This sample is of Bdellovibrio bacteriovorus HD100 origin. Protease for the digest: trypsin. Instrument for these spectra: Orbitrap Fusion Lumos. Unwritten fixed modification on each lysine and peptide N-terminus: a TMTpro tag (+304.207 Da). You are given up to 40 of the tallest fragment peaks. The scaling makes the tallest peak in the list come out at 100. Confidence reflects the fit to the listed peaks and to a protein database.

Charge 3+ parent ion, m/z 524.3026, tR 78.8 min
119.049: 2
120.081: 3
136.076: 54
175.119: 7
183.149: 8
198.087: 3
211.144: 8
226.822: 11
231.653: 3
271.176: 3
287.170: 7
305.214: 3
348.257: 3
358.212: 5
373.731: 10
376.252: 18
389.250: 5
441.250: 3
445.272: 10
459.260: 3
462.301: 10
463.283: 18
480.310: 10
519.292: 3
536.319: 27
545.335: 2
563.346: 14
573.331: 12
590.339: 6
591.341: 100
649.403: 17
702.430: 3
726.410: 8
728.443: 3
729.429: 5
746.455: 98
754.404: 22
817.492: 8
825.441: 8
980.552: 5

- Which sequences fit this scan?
  ASQYAPLFTLR
Est. probability: 99%

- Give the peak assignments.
  175.12  y1
389.25  y3
536.32  y4
649.40  y5
746.46  y6
373.73  y6(2+)
817.49  y7
980.55  y8
376.25  b1
463.28  b2
591.34  b3
754.40  b4
825.44  b5
271.18  y2-NH3
519.29  y4-NH3
728.44  y6-H2O
729.43  y6-NH3
445.27  b2-H2O
573.33  b3-H2O
348.26  a1
563.35  a3
726.41  a4
183.15  int(PL-CO)
211.14  int(PL)
358.21  int(PLF)
459.26  int(PLFT)
120.08  imm(F)
136.08  imm(Y)
305.21  whole tag

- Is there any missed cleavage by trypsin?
  No missed cleavages.

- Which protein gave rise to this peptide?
  Putative regulator for granula-associated protein (Bd0223, Q6MR75), residues 78 to 88.